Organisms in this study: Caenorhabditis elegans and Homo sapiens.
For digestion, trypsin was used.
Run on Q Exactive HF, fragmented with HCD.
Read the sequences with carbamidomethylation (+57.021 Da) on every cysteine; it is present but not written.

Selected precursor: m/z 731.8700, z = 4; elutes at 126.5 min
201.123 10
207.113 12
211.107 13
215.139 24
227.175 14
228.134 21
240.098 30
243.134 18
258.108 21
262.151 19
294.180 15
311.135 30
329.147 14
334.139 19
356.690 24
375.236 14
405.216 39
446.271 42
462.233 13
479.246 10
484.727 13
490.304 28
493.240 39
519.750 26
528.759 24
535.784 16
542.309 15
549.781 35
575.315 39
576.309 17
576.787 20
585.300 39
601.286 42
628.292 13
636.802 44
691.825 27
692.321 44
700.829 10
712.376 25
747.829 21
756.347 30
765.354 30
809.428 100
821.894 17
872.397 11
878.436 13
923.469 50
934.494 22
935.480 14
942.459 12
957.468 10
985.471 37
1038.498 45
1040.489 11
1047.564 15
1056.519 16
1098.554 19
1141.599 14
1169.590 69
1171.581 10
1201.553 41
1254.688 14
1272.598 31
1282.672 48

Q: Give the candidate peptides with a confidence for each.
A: LNQSQREELALIEQAYDNPHEALSR
Reliability: 99%

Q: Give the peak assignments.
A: 262.15 (y2), 375.24 (y3), 446.27 (y4), 575.32 (y5), 712.38 (y6), 356.69 (y6++), 809.43 (y7), 405.22 (y7++), 923.47 (y8), 462.23 (y8++), 1038.50 (y9), 519.75 (y9++), 1201.55 (y10), 601.29 (y10++), 1272.60 (y11), 636.80 (y11++), 700.83 (y12++), 765.35 (y13++), 821.89 (y14++), 878.44 (y15++), 228.13 (b2), 985.47 (b8), 493.24 (b8++), 1098.55 (b9), 549.78 (b9++), 1169.59 (b10), 585.30 (b10++), 1282.67 (b11), 628.29 (y11-NH3++), 691.83 (y12-H2O++), 692.32 (y12-NH3++), 756.35 (y13-H2O++), 211.11 (b2-NH3), 484.73 (b8-NH3++), 576.79 (b10-NH3++), 935.48 (b16-NH3++), 1141.60 (a10), 1254.69 (a11), 201.12 (LS internal), 215.14 (EL-CO internal), 227.18 (LI internal), 240.10 (EQ-H2O internal), 243.13 (EL internal), 258.11 (EQ internal), 311.14 (EQA-H2O internal), 329.15 (EQA internal)

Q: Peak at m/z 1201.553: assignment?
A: The ion y10 accounts for m/z 1201.553: the last 10 residues (YDNPHEALSR), charge 1+.

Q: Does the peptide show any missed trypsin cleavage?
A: The chain stayed uncut after R6, which makes 1.